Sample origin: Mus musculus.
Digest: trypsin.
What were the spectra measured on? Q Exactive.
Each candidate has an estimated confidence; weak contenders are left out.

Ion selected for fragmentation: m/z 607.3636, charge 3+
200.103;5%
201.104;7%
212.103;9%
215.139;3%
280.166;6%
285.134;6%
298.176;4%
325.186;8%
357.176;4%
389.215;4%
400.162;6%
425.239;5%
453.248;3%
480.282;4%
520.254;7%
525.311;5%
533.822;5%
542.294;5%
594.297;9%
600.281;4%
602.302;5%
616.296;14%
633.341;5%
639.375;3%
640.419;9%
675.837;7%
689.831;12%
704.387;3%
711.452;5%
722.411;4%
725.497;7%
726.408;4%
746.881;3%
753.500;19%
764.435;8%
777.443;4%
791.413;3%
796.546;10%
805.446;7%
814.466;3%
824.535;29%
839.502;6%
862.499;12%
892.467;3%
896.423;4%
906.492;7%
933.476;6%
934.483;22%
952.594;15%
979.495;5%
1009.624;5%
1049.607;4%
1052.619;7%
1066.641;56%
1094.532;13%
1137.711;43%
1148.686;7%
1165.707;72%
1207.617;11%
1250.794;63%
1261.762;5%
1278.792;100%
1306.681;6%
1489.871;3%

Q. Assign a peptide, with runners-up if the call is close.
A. LLGRVTIAQGGVLPNIQA
Confidence: confident, 99%
Other candidates: n/a

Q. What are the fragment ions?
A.
200.103 y2-H2O
212.103 internal-PN
215.139 internal-TI
325.186 internal-LPN
453.248 internal-PNIQ
525.311 b11-NH3++
533.822 b11++
542.294 y5
640.419 b6
753.500 b7
796.546 a8
824.535 b8
952.594 b9
1009.624 b10
1049.607 b11-NH3
1066.641 b11
1137.711 a12
1148.686 b12-NH3
1165.707 b12
1250.794 a13
1261.762 b13-NH3
1278.792 b13

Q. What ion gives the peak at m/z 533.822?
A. mz=533.822; ion=b11++; description=the first 11 residues (LLGRVTIAQGG), charge 2+

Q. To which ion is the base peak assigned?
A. m/z 1278.792 = b13; the first 13 residues (LLGRVTIAQGGVL), charge 1+.

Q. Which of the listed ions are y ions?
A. y5.

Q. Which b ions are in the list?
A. b6, b7, b8, b9, b10, b11, b12 and b13.